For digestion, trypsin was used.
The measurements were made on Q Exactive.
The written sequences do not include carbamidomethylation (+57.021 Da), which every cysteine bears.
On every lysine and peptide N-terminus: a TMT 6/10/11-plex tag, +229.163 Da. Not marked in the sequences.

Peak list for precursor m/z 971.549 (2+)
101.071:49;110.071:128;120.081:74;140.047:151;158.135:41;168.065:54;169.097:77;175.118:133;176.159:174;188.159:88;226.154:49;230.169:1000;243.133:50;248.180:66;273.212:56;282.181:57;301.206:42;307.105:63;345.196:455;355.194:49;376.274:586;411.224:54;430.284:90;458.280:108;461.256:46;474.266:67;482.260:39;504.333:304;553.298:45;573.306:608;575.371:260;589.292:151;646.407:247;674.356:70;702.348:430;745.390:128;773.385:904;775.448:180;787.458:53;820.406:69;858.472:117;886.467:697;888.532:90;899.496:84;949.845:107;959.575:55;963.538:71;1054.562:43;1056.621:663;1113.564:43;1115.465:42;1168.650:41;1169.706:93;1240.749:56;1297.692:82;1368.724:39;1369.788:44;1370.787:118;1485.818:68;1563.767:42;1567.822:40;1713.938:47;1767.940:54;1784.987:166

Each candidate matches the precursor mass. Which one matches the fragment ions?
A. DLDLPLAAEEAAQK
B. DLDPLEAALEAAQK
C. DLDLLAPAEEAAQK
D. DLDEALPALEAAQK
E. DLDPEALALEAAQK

Answer: D
Matches (b and y ions) = 9 for A, 12 for B, 9 for C, 18 for D and 12 for E.

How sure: near certain, 99%
Ion assignments: y1 (376.274), y2 (504.333), y3 (575.371), y4 (646.407), y5 (775.448), y6 (888.532), y7 (959.575), y8 (1056.621), y9 (1169.706), y10 (1240.749), y11 (1369.788), b1 (345.196), b2 (458.280), b3 (573.306), b4 (702.348), b5 (773.385), b6 (886.467), b8 (1054.562), a2 (430.284), a4 (674.356), a5 (745.390), a6 (858.472), PA internal (169.097), LE internal (243.133), ALP internal (282.181), EALP internal (411.224), PALEA internal (482.260), PALEAA internal (553.298), imm Q (101.071), cleaved tag (230.169)